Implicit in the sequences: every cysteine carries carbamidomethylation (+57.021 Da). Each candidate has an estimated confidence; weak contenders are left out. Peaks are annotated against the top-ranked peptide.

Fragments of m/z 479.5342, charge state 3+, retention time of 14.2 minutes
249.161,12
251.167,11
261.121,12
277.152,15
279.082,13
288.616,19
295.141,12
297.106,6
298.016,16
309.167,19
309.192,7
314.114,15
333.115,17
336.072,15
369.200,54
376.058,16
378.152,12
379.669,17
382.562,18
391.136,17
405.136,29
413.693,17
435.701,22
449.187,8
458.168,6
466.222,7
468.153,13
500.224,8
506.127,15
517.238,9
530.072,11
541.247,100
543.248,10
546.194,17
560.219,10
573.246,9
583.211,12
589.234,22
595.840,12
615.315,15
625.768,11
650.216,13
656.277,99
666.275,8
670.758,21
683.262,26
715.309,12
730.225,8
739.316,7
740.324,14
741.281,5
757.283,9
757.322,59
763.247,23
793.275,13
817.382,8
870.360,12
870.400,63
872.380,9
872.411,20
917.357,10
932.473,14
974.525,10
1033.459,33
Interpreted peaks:
369.200 y3
541.247 y5
656.277 y6
757.322 y7
870.400 y8
435.701 y8^2
1033.459 y9
517.238 y9^2
625.768 y11^2
466.222 y4-H2O
739.316 y7-H2O
Best candidate: ADGCYITDGDGHR
Chance of being right: 0.99
Lower-ranked matches: none
PTMs: only the fixed ones
Theoretical neutral mass: 1435.5786 Da
Mass error: +1.5 ppm
Matched intensity: 39%
Protein: Acetyl ornithine aminotransferase (CCNA_03233, A0A0H3CBV1)
Location: 43-55
Taxon: Caulobacter vibrioides
Order not fixed by the main ion series: A1-D2, G3-C4, G9-D10, G11-R13

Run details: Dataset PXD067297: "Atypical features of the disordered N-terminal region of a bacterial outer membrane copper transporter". Derived from Caulobacter vibrioides NA1000. Sample details: strain: NA1000; medium: PYE. The protease used was trypsin. What were the spectra measured on? timsTOF Pro.